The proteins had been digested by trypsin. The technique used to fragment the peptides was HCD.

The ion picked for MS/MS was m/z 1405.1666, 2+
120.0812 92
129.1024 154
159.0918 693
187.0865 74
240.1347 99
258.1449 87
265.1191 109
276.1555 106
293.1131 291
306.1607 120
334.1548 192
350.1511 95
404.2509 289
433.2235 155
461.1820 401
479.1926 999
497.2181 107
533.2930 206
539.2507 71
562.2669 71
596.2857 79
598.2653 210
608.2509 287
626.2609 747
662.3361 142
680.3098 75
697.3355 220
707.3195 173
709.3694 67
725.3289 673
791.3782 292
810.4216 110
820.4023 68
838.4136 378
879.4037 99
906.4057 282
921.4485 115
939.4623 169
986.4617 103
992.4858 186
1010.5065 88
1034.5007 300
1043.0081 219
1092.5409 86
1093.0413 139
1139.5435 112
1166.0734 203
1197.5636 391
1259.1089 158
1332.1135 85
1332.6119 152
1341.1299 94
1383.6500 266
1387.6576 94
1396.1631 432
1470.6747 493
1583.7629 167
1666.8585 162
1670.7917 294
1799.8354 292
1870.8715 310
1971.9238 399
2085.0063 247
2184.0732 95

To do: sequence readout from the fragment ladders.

The precursor sits at m/z 1405.1666 with charge 2+, so the neutral mass is 2808.319 Da.

Start at 19.018 (water plus a proton) and follow the y series from the C-terminus:
y2 276.1555: +257.1377 = maybe E + K, or R + T; order not shown
y3 404.2509: +128.0954 = K
y4 533.2930: +129.0421 = E
y5 662.3361: +129.0431 = E
y6 791.3782: +129.0421 = E
y7 906.4057: +115.0275 = D
y8 1034.5007: +128.0950 = K
y9 1197.5636: +163.0629 = Y
y10 1383.6500: +186.0864 = W
y11 1470.6747: +87.0247 = S
y12 1583.7629: +113.0882 = L/I
y13 1670.7917: +87.0288 = S
y14 1799.8354: +129.0437 = E
y15 1870.8715: +71.0361 = A
y16 1971.9238: +101.0523 = T
y17 2085.0063: +113.0825 = L/I
y18 2184.0732: +99.0669 = V
Interval from the last y ion to the full peptide (MH+): 625.25 = a stretch of undetermined residues

b fragments, read from the N-terminus, starting with one proton (1.007):
b2 293.1131: +292.1058 = maybe E + Y; order not shown
b3 479.1926: +186.0795 = W
b4 626.2609: +147.0683 = F
b5 725.3289: +99.0680 = V
b6 838.4136: +113.0847 = L/I
b7 939.4623: +101.0487 = T
b8 1010.5065: +71.0442 = A
b9 1139.5435: +129.0370 = E

What the steps support is <292.1058>WFVLTAESLSWYKDEEEK<257.1377>; they leave the rest open. L is written for L/I.

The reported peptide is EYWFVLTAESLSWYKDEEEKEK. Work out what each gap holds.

292.1058: EY, 292.106 by calculation
257.1377: EK, 257.138 by calculation
Calculated mass 2808.317 Da; observed 2808.319 Da.

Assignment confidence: near certain
Ions assigned: b3 479.1926, b4 626.2609, Imm-W 159.0918, b5 725.3289, y11 1470.6747, parent-H2O++ 1396.1631, b3-H2O 461.1820, y16 1971.9238, y9 1197.5636, b6 838.4136, y15 1870.8715, y8 1034.5007, y13 1670.7917, y6 791.3782, y14 1799.8354, b2 293.1131, y3 404.2509, b4-H2O 608.2509, y7 906.4057, y10 1383.6500, y17 2085.0063, a5 697.3355, y17++ 1043.0081, a4 598.2653, y4 533.2930, y19++ 1166.0734, int. WF 334.1548, b8-H2O 992.4858, b5-H2O 707.3195, b7 939.4623, y12 1583.7629, y20++ 1259.1089, int. WFV 433.2235, y1-H2O 129.1024, b21++ isotope 1332.6119, y5 662.3361, y18++ isotope 1093.0413, int. WF-CO 306.1607, b7-H2O 921.4485, b9 1139.5435, a6 810.4216, a2 265.1191, int. YWF 497.2181, y2 276.1555, y16++ 986.4617, y18 2184.0732, int. YW 350.1511, Imm-F 120.0812, b8 1010.5065, y2-H2O 258.1449, y18++ 1092.5409, b21++ 1332.1135, int. YWFV 596.2857, b6-H2O 820.4023